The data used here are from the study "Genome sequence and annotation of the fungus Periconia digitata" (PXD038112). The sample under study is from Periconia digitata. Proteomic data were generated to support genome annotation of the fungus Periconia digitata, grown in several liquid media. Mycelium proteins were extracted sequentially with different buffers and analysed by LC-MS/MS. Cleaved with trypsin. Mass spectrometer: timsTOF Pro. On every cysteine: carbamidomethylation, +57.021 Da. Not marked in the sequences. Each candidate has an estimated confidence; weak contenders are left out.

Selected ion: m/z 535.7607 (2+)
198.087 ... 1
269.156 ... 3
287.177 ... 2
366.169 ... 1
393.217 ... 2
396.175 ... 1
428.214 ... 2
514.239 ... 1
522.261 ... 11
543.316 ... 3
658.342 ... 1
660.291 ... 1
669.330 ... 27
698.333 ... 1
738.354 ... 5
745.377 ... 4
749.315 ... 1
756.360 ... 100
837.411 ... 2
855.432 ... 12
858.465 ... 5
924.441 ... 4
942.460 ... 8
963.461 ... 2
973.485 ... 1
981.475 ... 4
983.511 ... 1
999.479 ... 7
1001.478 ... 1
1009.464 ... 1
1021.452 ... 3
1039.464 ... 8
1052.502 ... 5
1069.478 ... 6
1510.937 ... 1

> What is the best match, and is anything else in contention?
AGSVSFEFAR
Certainty: secure
Other possibilities: -

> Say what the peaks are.
198.087 [b3-H2O], 393.217 [y3], 428.214 [y7²⁺], 522.261 [y4], 660.291 [b7-H2O], 669.330 [y5], 738.354 [y6-H2O], 756.360 [y6], 837.411 [y7-H2O], 855.432 [y7], 924.441 [y8-H2O], 942.460 [y8], 981.475 [y9-H2O], 999.479 [y9]

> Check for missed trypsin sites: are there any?
No, none.

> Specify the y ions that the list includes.
y3, y4, y5, y6, y7, y8 and y9.

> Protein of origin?
D-lactate dehydrogenase (cytochrome) (PDIGIT_LOCUS12922, A0A9W4UQ13), residues 426 to 435.